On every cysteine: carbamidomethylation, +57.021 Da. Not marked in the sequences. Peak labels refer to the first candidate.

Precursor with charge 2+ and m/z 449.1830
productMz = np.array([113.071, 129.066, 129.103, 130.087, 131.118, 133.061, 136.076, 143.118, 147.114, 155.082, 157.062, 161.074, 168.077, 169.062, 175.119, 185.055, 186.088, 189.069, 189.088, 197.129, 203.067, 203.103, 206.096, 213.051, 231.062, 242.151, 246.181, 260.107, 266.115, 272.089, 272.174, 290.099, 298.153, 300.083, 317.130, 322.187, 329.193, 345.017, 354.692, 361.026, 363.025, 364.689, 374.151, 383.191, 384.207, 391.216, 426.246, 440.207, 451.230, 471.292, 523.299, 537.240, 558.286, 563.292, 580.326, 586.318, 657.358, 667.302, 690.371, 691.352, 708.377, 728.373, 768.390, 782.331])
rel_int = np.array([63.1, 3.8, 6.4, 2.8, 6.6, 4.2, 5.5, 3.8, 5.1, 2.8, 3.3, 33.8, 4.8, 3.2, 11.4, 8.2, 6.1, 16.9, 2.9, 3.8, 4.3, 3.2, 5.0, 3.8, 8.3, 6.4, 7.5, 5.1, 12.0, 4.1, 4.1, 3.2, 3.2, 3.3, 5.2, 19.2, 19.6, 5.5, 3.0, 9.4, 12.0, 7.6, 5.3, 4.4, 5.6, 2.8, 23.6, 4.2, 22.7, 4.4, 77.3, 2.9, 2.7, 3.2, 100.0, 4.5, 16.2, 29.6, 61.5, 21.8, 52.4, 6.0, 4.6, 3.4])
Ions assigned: 175.119 is y(1) +R; 451.230 is y(3) +FE; 667.302 is y(5) +SE; 782.331 is y(6) +D; 231.062 is b(2) +DD; 213.051 is b(2)-H2O; 300.083 is b(3)-H2O; 203.067 is a(2); 290.099 is a(3)
Peptide: DDSEFER
Confidence: 0.30
Also possible: something else (0.70)
Precursor neutral mass: 896.351 Da

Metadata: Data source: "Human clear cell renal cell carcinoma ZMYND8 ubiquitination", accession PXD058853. The material is from Homo sapiens. Conditions of this sample: strain: HEK293T; material: cell lysate immunoprecipitate; genotype: overexpression of tagged ZMYND8, ubiquitin and SPOP. Protein digestion was performed with trypsin. Source instrument: LTQ Orbitrap Elite. These are deconvoluted peaks, so an ion of higher charge, the precursor included, can appear at its 1+ m/z.